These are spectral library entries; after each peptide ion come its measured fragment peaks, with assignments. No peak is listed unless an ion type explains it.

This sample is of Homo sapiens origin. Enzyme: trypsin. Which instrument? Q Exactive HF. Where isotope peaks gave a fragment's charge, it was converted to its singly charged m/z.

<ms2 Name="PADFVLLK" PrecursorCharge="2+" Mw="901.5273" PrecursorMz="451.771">
<productMz>147.112 169.096 260.195 284.123 334.138 360.226 362.169 373.280 431.193 433.206 530.258 734.444 805.478</productMz>
<abundance>1000 341 411 442 250 177 553 252 441 457 443 236 430</abundance>
<label>"y1" "b2" "y2" "b3" "int ADF" "int FVL" "int DFV" "y3" "b4" "int ADFV" "b5" "y6" "y7"</label>
</ms2>
Reliability: secure

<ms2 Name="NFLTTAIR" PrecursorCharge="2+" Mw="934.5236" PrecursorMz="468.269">
<productMz>175.119 187.144 197.129 215.139 234.123 262.118 288.203 359.242 460.285 561.336 656.402 674.419</productMz>
<abundance>466 240 95 169 881 189 133 106 219 867 128 1000</abundance>
<label>"y1" "int LT-CO" "int LT-H2O" "int LT" "a2" "b2" "y2" "y3" "y4" "y5" "y6-H2O" "y6"</label>
</ms2>
Reliability: secure

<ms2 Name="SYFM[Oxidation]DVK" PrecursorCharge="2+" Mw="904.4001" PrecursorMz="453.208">
<productMz>147.113 223.107 246.181 251.103 361.207 410.138 444.243 481.210 508.243 591.314 655.310</productMz>
<abundance>176 1000 208 63 85 191 60 46 61 339 268</abundance>
<label>"y1" "a2" "y2" "b2" "y3" "int FM[Oxidation]D" "y4-CH4SO" "b4-CH4SO" "y4" "y5-CH4SO" "y5"</label>
</ms2>
Reliability: secure

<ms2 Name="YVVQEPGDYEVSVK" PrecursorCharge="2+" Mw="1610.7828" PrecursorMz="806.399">
<productMz>147.112 227.101 228.134 230.113 235.144 240.097 246.181 258.108 263.139 270.107 293.112 327.200 333.213 357.175 362.207 432.281 433.170 561.320 562.213 661.283 724.379 896.427 993.488 1122.528 1233.557</productMz>
<abundance>92 35 280 49 679 43 36 167 650 136 70 34 77 119 72 122 51 53 204 142 120 82 1000 165 89</abundance>
<label>"y1" "int EP" "int VQ" "int QE-CO" "a2" "int QE-H2O" "y2" "int QE" "b2" "int PGD" "int YE" "int VVQ" "y3" "int VQE" "b3" "y4" "int PGDY" "y5" "int PGDYE" "int PGDYEV" "y6" "y8" "y9" "y10" "y11-NH3"</label>
</ms2>
Reliability: secure

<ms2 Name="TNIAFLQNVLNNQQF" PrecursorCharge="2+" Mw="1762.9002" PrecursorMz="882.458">
<productMz>166.086 185.129 188.103 214.118 216.098 219.112 228.134 229.095 242.148 243.109 276.134 277.117 294.144 299.171 301.187 329.182 332.197 342.179 356.193 357.150 371.167 382.208 383.190 400.218 404.194 405.177 455.264 485.208 503.260 529.274 530.264 547.289 642.359 643.344 660.368 885.440 984.507</productMz>
<abundance>153 56 51 56 1000 84 170 103 97 234 437 298 180 81 53 549 93 141 72 158 108 55 98 273 88 65 100 60 90 85 89 200 52 86 113 54 55</abundance>
<label>"y1" "int IA" "a2" "int NV" "b2" "int AF" "int NI" "int NN" "int LQ" "int QN" "y2-H2O" "y2-NH3" "y2" "int NIA" "a3" "b3" "int IAF" "int QNV" "int LQN" "int NNQ" "int NQQ" "b4-H2O" "b4-NH3" "b4" "y3-H2O" "y3-NH3" "int LQNV" "int NNQQ" "int FLQN" "b5-H2O" "b5-NH3" "b5" "b6-H2O" "b6-NH3" "b6" "b8-NH3" "b9-NH3"</label>
</ms2>
Reliability: secure